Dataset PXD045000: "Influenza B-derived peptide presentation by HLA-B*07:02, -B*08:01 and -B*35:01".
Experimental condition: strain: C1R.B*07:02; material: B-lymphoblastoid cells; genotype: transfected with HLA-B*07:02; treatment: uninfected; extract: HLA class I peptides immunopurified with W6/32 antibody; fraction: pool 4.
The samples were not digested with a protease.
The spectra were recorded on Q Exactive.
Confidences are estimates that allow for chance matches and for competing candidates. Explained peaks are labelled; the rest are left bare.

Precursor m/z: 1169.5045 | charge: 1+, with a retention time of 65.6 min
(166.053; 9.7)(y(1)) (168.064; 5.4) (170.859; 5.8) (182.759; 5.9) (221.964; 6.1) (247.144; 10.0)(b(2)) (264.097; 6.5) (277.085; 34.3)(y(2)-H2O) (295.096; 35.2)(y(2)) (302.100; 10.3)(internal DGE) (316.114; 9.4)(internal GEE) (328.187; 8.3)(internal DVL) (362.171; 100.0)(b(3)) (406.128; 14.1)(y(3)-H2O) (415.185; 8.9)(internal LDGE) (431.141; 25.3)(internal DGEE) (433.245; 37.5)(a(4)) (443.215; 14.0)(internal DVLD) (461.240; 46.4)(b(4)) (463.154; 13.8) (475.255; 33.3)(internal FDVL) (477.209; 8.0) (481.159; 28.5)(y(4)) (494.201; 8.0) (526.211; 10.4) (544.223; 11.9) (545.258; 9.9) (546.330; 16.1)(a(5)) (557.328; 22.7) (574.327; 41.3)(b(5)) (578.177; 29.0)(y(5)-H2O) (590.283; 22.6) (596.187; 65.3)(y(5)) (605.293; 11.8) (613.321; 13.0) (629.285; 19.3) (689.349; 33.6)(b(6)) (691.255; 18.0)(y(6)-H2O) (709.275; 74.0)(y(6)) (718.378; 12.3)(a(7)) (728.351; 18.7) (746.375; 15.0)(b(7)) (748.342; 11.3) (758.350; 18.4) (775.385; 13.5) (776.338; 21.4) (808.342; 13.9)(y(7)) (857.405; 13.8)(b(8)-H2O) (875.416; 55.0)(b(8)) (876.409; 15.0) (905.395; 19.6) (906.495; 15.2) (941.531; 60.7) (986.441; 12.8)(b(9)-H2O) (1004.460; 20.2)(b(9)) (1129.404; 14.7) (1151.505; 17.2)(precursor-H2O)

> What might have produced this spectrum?
VFDVLDGEEM[Oxidation]
Est. probability: 0.99

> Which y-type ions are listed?
y1, y2, y4, y5, y6 and y7.

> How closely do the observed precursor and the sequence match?
Calculated m/z 1169.5031 implies an error of +1.2 ppm.

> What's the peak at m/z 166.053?
m/z 166.053 is labelled y(1), which refers to the last residue (M), charge 1+.

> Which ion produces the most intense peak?
mz=362.171; ion=b(3); description=the first 3 residues (VFD), charge 1+